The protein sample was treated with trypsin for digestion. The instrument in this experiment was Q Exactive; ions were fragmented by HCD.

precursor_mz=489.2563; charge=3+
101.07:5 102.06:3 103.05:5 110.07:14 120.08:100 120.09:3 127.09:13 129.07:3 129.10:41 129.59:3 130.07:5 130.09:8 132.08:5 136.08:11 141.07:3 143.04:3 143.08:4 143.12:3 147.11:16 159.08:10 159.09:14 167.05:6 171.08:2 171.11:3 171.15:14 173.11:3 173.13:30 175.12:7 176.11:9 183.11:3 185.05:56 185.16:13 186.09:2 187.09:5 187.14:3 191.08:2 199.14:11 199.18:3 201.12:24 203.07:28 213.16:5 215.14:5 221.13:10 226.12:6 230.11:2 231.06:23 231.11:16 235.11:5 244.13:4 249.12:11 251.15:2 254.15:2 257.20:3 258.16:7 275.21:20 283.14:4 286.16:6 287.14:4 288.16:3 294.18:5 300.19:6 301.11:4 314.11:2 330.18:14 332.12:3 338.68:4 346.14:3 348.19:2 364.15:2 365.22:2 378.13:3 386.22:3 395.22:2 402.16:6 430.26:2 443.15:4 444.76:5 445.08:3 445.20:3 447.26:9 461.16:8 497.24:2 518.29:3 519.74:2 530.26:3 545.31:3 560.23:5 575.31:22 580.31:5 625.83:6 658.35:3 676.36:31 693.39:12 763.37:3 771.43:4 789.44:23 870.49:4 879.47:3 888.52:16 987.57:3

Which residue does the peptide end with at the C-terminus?
Residue: lysine (K).

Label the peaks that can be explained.
120.08 F immonium | 129.10 y1-H2O | 129.59 y2-NH3²⁺ | 130.09 y1-NH3 | 147.11 y1 | 186.09 int GAG | 203.07 a2 | 230.11 int TGA | 231.06 b2 | 257.20 y2-H2O | 275.21 y2 | 288.16 y6²⁺ | 300.19 int TVV | 301.11 int GAGD | 330.18 int FTV-H2O | 338.68 y7²⁺ | 346.14 int DFT-H2O | 348.19 int FTV | 364.15 int DFT | 378.13 b3 | 386.22 y8-H2O²⁺ | 395.22 y8²⁺ | 444.76 y9²⁺ | 447.26 y4 | 461.16 b4-H2O | 518.29 y5 | 560.23 b5-H2O | 575.31 y6 | 658.35 y7-H2O | 676.36 y7 | 771.43 y8-H2O | 789.44 y8 | 870.49 y9-H2O | 888.52 y9 | 987.57 y10

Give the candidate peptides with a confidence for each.
DDFTVVLTGAGDKK
Probability: 0.99

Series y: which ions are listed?
y1, y2, y4, y5, y6, y7, y8, y9 and y10.

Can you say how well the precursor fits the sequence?
The error is +0.7 ppm relative to the theoretical m/z of 489.2560.

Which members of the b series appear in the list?
b2 and b3.